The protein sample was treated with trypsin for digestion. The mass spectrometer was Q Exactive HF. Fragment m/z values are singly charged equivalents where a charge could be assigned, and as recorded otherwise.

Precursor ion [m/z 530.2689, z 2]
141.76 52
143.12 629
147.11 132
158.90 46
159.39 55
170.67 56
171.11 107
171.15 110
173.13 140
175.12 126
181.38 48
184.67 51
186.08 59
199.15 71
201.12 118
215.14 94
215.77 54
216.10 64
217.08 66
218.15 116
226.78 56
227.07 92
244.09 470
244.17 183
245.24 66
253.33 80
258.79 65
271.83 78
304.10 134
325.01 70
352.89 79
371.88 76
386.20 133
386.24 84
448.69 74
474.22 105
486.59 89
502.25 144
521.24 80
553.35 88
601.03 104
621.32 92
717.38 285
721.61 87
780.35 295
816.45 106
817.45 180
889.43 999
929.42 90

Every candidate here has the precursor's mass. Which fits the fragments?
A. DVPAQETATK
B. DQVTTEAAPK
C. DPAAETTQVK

B. Number of matched b and y ions: 1 for A, 6 for B and 1 for C.

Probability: 0.99
What each peak is:
mz,ion
244.09,b2
717.38,y7
244.17,y2
147.11,y1
816.45,y8
227.07,b2-NH3
386.24,y4
216.10,a2